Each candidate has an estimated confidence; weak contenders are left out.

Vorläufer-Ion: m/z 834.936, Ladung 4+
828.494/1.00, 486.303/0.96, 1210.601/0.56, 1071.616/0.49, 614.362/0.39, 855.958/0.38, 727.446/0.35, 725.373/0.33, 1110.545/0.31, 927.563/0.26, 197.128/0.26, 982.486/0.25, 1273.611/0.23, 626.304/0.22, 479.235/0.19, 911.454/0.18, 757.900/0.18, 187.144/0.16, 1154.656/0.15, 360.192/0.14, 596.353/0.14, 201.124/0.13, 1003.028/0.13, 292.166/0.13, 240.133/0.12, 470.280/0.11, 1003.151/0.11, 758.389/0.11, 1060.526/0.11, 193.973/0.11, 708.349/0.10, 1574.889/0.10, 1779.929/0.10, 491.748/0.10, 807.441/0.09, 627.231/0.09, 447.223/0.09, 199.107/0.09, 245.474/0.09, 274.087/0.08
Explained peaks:
| m/z | ion |
|---|---|
| 197.128 | int PV |
| 199.107 | int PT |
| 201.124 | int VT |
| 292.166 | int YK |
| 360.192 | int PVY |
| 447.223 | b(7)-H2O^2+ |
| 479.235 | b(4) |
| 486.303 | y(4) |
| 491.748 | b(8)^2+ |
| 596.353 | y(5)-H2O |
| 614.362 | y(5) |
| 626.304 | b(5) |
| 708.349 | b(6)-NH3 |
| 725.373 | b(6) |
| 727.446 | y(6) |
| 757.900 | b(12)^2+ |
| 828.494 | y(7) |
| 855.958 | b(14)^2+ |
| 911.454 | b(7) |
| 927.563 | y(8) |
| 982.486 | b(8) |
| 1071.616 | y(10) |
| 1110.545 | b(9) |
| 1154.656 | y(11)-CH4SO |
| 1273.611 | b(10) |
Possible peptides:
1. LNNHFVWAQYKIPVYSSAM(+15.99)GSVTLQPTLR	very strong, 99%
Modified residues: oxidation on M19
Elemental formula: C153H234N40O42S
Calculated mass: 3335.7125 Da
Matched intensity: 77%
Cleavages seen: 15 of 28
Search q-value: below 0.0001
Species: Chlorobaculum tepidum
Observed mass: 3335.715 Da
Residues the ladder does not order: L1-H4, K11-I12, P13-V14, Y15-M19, G20-S21, P26-R29

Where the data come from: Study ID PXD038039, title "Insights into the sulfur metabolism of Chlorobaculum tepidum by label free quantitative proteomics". The biological source of the sample is Chlorobaculum tepidum TLS. Sample conditions: material: whole cell lysate; time: 40 hours post incubation. Peptides were generated by digestion with trypsin. Fragmented by HCD.